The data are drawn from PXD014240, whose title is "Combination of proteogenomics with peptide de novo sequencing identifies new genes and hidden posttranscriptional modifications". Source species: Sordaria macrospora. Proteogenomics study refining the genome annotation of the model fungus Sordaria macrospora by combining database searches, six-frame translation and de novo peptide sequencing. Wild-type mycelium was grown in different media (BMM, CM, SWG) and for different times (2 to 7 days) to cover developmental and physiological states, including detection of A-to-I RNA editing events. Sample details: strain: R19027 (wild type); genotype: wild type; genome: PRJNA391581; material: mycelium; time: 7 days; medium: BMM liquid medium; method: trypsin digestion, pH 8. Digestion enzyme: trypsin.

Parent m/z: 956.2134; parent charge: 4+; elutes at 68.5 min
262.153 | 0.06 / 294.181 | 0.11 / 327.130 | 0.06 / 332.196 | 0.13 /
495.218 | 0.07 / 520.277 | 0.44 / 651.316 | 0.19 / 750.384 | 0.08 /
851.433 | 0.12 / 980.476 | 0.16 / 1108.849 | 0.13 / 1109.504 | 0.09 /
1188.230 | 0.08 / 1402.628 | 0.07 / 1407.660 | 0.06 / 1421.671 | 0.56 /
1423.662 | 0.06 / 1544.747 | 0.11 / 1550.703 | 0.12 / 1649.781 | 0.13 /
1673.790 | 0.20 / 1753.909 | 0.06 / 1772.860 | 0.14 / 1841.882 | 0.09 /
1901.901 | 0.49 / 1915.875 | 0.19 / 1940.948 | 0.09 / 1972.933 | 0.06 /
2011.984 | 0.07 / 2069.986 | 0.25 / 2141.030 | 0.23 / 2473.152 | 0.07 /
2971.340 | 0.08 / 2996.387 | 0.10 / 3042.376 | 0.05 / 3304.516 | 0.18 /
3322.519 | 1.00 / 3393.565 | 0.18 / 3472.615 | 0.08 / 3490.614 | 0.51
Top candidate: FIAPAPGGDGTGYKQYLAVHEVEPNTEETVMPEFK
Probability correct: 0.90
Mods: none
Theoretical neutral mass: 3820.8294 Da
Intensity explained: 49%
Cleavages seen: 12 of 34
Species: Sordaria macrospora
Observed mass: 3820.824 Da
Annotated peaks: 294.181: y2+, 327.130: int PGGD, 332.196: b3+, 495.218: int HEVE, 520.277: y4+, 651.316: y5+, 750.384: y6+, 851.433: y7+, 980.476: y8+, 1421.671: y12+, 1550.703: y13+, 1649.781: y14+, 1915.875: y16+, 2473.152: y21-NH3+, 3304.516: y30-H2O+, 3393.565: y31+, 3472.615: y32-H2O+, 3490.614: y32+